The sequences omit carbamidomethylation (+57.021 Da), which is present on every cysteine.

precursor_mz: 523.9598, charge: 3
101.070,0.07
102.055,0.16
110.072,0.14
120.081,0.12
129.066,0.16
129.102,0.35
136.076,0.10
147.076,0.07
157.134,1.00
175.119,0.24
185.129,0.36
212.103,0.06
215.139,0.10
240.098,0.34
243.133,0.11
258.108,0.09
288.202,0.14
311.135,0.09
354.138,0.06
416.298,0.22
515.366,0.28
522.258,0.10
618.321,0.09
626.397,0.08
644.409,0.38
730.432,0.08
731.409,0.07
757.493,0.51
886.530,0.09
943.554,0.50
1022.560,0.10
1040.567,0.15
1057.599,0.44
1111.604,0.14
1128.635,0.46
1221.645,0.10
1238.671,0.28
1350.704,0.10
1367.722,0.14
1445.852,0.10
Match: ALEQANGELEVKIR
P(correct): 99%
Formula: C67H116N20O23 | Monoisotopic mass: 1568.8522 Da | Precursor mass error: +3.4 ppm | Share of listed intensity explained: 73% | Bond coverage: 11 of 13 | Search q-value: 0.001 | Protein: Keratin, type I cytoskeletal 19 (Krt19, P19001) | Neutral mass: 1568.858 Da
Interpreted peaks:
101.070 immonium Q
102.055 immonium E
157.134 a2
175.119 y1
185.129 b2
215.139 internal LE-28
240.098 internal EQ-18
243.133 internal LE
258.108 internal EQ
288.202 y2
416.298 y3
515.366 y4
626.397 y5-18
644.409 y5
757.493 y6
886.530 y7
943.554 y8
1040.567 y9-17
1057.599 y9
1111.604 y10-17
1128.635 y10
1367.722 y12-18

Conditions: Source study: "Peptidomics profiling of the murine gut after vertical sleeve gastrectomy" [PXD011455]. This one is from Mus musculus. Experimental condition: extract: 80% acetonitrile supernatant, HLB solid phase extraction, reduced and alkylated peptides. The experiment did not involve protease digestion of the sample. MS/MS acquired on Q Exactive.